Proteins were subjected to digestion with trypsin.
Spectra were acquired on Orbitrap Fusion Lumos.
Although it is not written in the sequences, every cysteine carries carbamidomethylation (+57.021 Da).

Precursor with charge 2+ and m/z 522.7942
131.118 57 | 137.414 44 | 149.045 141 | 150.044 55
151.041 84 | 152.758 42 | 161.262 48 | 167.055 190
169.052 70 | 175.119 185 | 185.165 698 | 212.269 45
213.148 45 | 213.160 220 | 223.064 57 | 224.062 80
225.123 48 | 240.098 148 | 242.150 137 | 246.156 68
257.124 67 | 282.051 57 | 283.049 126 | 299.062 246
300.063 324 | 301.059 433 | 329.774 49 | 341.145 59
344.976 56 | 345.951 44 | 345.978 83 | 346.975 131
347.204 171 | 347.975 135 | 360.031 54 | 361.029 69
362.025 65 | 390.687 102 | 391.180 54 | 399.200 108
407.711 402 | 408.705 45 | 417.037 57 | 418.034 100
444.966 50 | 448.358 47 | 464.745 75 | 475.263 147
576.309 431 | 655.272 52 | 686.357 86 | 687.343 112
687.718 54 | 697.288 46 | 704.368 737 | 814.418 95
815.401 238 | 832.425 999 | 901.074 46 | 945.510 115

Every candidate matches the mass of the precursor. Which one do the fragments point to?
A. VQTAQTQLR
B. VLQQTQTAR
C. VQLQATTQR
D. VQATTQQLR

Option B: VLQQTQTAR. Series b and y, matched ions: 2 for A, 9 for B, 4 for C and 2 for D.

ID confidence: almost certain, 99%
Peak labels:
832.425: y7
704.368: y6
185.165: a2
576.309: y5
407.711: y7-H2O^2
815.401: y7-NH3
213.160: b2
175.119: y1
347.204: y3
475.263: y4
242.150: LQ internal
945.510: y8
687.343: y6-NH3
814.418: y7-H2O
686.357: y6-H2O
464.745: y8-NH3^2
246.156: y2
257.124: QQ internal